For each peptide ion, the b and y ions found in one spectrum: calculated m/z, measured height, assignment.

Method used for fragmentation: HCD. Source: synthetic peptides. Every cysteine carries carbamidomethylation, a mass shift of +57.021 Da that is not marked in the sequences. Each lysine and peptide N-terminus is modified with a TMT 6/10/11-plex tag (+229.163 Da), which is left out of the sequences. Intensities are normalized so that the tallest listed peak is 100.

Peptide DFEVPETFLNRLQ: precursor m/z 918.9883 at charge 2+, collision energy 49
147.076	10	y1
260.160	6	y2
345.197	100	b1
416.262	4	y3
492.266	34	b2
530.305	2	y4
621.308	87	b3
643.389	2	y5
720.377	30	b4
790.457	2	y6
817.429	2	b5
891.505	3	y7
946.472	4	b6
1047.520	1	b7
1117.600	3	y9
1216.668	1	y10
1492.779	1	y12

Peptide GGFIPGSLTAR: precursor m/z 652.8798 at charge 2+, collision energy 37
175.119	44	y1
246.156	6	y2
287.192	8	b1
344.213	11	b2
347.204	5	y3
460.288	3	y4
491.282	70	b3
547.320	3	y5
604.366	100	b4
701.394	62	y7
758.440	11	b6
814.478	11	y8
845.472	27	b7
958.556	9	b8
961.547	6	y9
1018.568	10	y10
1059.604	7	b9

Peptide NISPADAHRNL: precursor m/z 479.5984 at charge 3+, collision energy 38
132.102	2	y1
270.156	19	y4++
305.675	12	y5++
344.213	80	b1
363.188	3	y6++
398.707	2	y7++
402.246	18	y3
447.233	8	y8++
457.297	100	b2
539.305	31	y4
544.329	96	b3
596.325	1	b9++
610.342	48	y5
653.347	2	b10++
712.419	5	b5
725.369	42	y6
796.406	26	y7
827.446	16	b6
893.459	21	y8
898.483	2	b7
980.491	2	y9

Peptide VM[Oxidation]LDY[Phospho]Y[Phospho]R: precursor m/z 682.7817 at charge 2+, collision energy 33
175.119	41	y1
329.239	100	b1
418.149	8	y2
476.274	23	b2
589.358	10	b3
661.178	95	y3
704.385	43	b4
776.205	17	y4
889.289	22	y5
947.415	15	b5
1036.325	14	y6

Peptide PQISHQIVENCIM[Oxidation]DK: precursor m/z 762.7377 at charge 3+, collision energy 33
376.276	22	y1
396.732	13	b5++
455.282	3	b2
456.230	1	y5++
460.761	100	b6++
491.303	12	y2
517.303	36	b7++
566.837	14	b8++
568.366	6	b3
631.359	10	b9++
638.338	15	y3
655.398	12	b4
688.380	6	b10++
751.422	7	y4
768.396	3	b11++
792.457	14	b5
911.453	3	y5
920.515	5	b6
1025.496	4	y6
1033.599	3	b7
1132.668	1	b8
1154.538	3	y7
1253.607	2	y8

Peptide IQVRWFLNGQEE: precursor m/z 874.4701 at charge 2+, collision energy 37
148.060	30	y1
277.103	16	y2
343.254	77	b1
405.162	18	y3
471.313	77	b2
530.319	42	b6++
570.381	41	b3
586.861	23	b7++
643.882	68	b8++
672.393	54	b9++
726.482	30	b4
736.422	100	b10++
800.943	80	b11++
1059.630	18	b6
1172.714	34	b7
1178.559	25	y9
1277.627	29	y10
1286.757	52	b8
1343.779	34	b9
1405.686	100	y11
1471.837	24	b10

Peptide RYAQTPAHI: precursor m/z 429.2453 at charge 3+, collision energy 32
132.102	3	y1
193.639	1	b1++
269.161	10	y2
340.198	1	y3
374.719	3	b4++
425.243	16	b5++
437.251	2	y4
473.769	14	b6++
509.288	100	b7++
577.817	6	b8++
849.478	2	b5
1017.568	6	b7

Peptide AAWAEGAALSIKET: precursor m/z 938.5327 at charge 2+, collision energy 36
301.207	71	b1
372.244	100	b2
531.324	5	y8++
558.324	55	b3
606.366	43	y3
629.361	39	b4
719.450	17	y4
758.403	32	b5
806.482	28	y5
814.482	22	b12++
815.425	21	b6
879.004	40	b13++
886.462	29	b7
919.566	16	y6
957.499	31	b8
990.603	14	y7
1061.640	4	y8
1070.583	17	b9
1118.662	21	y9
1157.615	13	b10
1247.704	13	y10
1270.699	3	b11
1318.742	17	y11
1504.821	6	y12
1575.858	4	y13

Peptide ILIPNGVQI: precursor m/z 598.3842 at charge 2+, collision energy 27
132.102	1	y1
260.160	45	y2
343.254	4	b1
456.338	8	b2
569.422	100	b3
627.346	12	y6
780.518	9	b5
837.540	49	b6
936.608	75	b7
1064.667	2	b8